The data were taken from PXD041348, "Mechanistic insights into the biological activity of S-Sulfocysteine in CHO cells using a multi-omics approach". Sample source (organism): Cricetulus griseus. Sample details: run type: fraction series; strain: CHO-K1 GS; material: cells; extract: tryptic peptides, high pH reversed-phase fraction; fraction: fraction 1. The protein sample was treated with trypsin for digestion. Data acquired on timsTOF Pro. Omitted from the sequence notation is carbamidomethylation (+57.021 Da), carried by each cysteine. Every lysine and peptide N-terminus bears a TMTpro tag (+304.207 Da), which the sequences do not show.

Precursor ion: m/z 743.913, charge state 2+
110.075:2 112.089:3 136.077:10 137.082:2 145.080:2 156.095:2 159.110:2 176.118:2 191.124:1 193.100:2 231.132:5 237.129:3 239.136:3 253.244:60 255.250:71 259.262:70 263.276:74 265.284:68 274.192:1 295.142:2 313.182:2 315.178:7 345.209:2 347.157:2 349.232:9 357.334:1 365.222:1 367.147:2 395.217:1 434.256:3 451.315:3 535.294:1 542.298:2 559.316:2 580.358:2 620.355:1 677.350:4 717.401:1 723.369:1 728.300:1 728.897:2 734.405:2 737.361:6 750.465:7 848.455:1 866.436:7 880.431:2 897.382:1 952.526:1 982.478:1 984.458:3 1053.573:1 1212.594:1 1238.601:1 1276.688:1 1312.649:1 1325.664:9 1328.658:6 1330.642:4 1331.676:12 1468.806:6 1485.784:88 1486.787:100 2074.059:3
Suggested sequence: ETSDGLEK
Est. probability: 0.90
Formula: C51[13C]14H109N11[15N]4O23
Monoisotopic mass: 1485.8172 Da
Intensity explained: 4%
Cleavages seen: 5 of 7
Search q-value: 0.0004
Fragment assignments:
110.075 2 none
112.089 3 none
136.077 10 none
137.082 2 none
145.080 2 none
156.095 2 none
159.110 2 none
176.118 2 none
191.124 1 none
193.100 2 none
231.132 5 none
237.129 3 none
239.136 3 none
253.244 60 none
255.250 71 none
259.262 70 none
263.276 74 none
265.284 68 none
274.192 1 none
295.142 2 none
313.182 2 none
315.178 7 none
345.209 2 none
347.157 2 none
349.232 9 none
357.334 1 none
365.222 1 none
367.147 2 none
395.217 1 none
434.256 3 b1
451.315 3 y1
535.294 1 b2
542.298 2 none
559.316 2 none
580.358 2 y2
620.355 1 none
677.350 4 none
717.401 1 none
723.369 1 none
728.300 1 none
728.897 2 none
734.405 2 none
737.361 6 b4
750.465 7 y4
848.455 1 y5-NH3
866.436 7 none
880.431 2 none
897.382 1 none
952.526 1 y6
982.478 1 none
984.458 3 none
1053.573 1 y7
1212.594 1 none
1238.601 1 none
1276.688 1 none
1312.649 1 none
1325.664 9 none
1328.658 6 none
1330.642 4 none
1331.676 12 none
1468.806 6 none
1485.784 88 none
1486.787 100 none
2074.059 3 none